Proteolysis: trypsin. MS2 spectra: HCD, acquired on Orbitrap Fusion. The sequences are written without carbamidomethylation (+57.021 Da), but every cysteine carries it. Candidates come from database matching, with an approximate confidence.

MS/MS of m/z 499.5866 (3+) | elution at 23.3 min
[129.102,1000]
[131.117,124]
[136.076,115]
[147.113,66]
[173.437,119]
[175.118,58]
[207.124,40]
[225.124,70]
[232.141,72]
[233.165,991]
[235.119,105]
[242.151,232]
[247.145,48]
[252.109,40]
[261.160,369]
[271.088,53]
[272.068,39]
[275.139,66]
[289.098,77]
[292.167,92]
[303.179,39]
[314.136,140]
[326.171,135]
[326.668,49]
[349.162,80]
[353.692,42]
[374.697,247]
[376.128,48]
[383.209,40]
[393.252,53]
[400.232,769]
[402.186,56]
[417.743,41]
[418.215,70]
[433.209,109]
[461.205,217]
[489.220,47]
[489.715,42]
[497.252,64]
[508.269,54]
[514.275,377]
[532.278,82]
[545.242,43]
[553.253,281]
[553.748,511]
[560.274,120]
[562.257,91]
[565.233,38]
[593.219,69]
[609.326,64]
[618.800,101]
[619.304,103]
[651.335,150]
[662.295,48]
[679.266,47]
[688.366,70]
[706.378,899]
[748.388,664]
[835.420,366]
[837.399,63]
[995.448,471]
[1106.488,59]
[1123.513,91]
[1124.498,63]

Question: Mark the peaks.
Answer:
175.118  y1
232.141  y2
303.179  y3
400.232  y4
514.275  y5
651.335  y6
326.171  y6++
748.388  y7
374.697  y7++
835.420  y8
418.215  y8++
995.448  y9
1123.513  y10
562.257  y10++
618.800  y11++
261.160  b2
383.209  y4-NH3
497.252  y5-NH3
489.220  y9-H2O++
489.715  y9-NH3++
1106.488  y10-NH3
553.253  y10-H2O++
553.748  y10-NH3++
233.165  a2
207.124  int PH-CO
235.119  int PH
242.151  int IQ
252.109  int HN
289.098  int QC
349.162  int PHN
376.128  int QCS
619.304  y11++ isotope

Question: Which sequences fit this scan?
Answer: LFIQCSPHNPAGR
Conf.: 99%